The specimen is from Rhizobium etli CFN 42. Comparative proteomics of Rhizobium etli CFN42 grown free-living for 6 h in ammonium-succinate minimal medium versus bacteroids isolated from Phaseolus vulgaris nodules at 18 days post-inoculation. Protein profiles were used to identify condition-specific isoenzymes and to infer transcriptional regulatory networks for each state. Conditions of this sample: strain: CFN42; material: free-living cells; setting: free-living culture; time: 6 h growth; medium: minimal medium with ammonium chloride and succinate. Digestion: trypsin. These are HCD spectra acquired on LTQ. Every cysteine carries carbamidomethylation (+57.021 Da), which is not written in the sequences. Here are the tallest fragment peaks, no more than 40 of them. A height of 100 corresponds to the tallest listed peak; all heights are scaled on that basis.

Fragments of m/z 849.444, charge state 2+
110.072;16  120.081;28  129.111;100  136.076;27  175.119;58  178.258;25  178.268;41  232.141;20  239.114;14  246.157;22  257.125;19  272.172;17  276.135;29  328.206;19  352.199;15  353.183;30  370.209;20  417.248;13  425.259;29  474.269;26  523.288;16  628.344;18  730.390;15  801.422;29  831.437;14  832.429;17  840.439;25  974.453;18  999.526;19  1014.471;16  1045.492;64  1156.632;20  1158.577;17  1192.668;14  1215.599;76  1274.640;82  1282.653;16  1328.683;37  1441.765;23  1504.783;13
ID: QQLIGIAEDVAAAGGER [99%]
PTMs: none; Molecular formula: C71H120N22O26; Calculated mass: 1696.8744 Da; Bonds covered: 8 of 16; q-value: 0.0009; Protein match: Hypothetical conserved protein (RHE_CH03313, Q2K509); Precursor neutral mass: 1696.873 Da; Stretches of unproven order: E8-D9, V10-E16
Marked peaks: 1215.60 [y13]; 1045.49 [y11]; 175.12 [y1]; 1328.68 [y14]; 353.18 [b3-NH3]; 840.44 [p-H2O^2+]; 1441.77 [y15]; 370.21 [b3]; 257.13 [b2]; 974.45 [y10]; 1158.58 [y12]; 523.29 [b5-NH3]; 352.20 [b3-H2O]; 730.39 [y8]; 239.11 [b2-H2O]